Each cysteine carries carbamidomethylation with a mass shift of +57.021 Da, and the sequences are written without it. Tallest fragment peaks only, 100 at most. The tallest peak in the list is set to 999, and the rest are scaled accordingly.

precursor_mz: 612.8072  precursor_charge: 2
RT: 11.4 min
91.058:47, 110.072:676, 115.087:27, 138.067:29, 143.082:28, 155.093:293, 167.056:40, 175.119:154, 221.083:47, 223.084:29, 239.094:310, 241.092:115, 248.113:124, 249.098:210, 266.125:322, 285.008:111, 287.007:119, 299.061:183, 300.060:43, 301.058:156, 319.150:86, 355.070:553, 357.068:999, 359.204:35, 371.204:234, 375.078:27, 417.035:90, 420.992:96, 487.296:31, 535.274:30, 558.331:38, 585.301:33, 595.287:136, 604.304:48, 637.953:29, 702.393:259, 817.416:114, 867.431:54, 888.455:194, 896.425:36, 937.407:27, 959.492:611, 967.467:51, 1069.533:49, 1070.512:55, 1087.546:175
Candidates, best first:
- HQAADGSAAQLR (confidence 99%)
Calculated mass: 1223.6007 Da | Intensity explained: 45% | Bonds covered: 9 of 11 | Organism: Frankia alni
Interpreted peaks: 110.07 imm H, 115.09 int(AA-CO), 143.08 int(AA), 175.12 y1, 248.11 b2-H2O, 249.10 b2-NH3, 266.13 b2, 319.15 b3-H2O, 487.30 y4, 535.27 y11-H2O++, 558.33 y5, 702.39 y7, 817.42 y8, 888.46 y9, 937.41 b10, 959.49 y10, 1069.53 y11-H2O, 1070.51 y11-NH3, 1087.55 y11

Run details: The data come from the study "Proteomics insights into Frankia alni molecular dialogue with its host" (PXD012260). Material from Frankia alni ACN14a was analysed. Conditions of this sample: strain: ACN14a. The sample was digested using trypsin. The experiment used Q Exactive as its mass spectrometer.